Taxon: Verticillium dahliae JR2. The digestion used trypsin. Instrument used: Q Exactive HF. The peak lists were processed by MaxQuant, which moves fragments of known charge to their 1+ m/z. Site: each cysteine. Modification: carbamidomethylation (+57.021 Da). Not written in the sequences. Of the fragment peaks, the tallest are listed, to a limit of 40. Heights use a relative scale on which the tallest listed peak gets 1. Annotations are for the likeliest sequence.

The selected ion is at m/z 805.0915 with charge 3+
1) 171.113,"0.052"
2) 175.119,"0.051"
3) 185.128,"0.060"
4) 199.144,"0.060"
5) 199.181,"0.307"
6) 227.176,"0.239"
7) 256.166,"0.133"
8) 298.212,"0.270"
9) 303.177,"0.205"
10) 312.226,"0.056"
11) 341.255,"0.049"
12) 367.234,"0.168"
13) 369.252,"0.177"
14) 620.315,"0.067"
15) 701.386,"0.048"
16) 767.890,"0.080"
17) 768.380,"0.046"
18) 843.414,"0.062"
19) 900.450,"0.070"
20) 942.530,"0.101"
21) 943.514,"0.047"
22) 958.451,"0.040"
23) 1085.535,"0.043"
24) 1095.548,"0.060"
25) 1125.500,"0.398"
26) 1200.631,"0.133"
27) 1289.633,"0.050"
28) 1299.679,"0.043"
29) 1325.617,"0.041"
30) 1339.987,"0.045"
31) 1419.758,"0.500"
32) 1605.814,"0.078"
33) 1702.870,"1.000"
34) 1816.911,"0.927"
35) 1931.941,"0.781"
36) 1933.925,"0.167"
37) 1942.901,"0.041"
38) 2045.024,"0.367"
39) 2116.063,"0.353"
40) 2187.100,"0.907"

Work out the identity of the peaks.
y1 +R 175.119 | y2 +Q 303.177 | y5 +PYG 620.315 | y12 1419.758 | y13^2+ +D 767.890 | y14 +A 1605.814 | y15 +P 1702.870 | y16 +N 1816.911 | y17 +D 1931.941 | y18 +I 2045.024 | y19 +A 2116.063 | y20 +A 2187.100 | b2 +II 227.176 | b3 +A 298.212 | b4 +A 369.252 | y11-NH3 1289.633 | y16-NH3^2+ 900.450 | y20-NH3^2+ 1085.535 | a2 199.181 | a4 341.255 | internal-IA 185.128 | internal-IAA 256.166

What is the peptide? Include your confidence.
IIAAIDNPADICVISARPYGQR
Reliability: 99%
Close rivals: n/a

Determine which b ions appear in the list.
b2, b3 and b4.

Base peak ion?
At m/z 1702.870: y15, corresponding to the last 15 residues (PADICVISARPYGQR), charge 1+.

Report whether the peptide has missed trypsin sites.
No site was missed.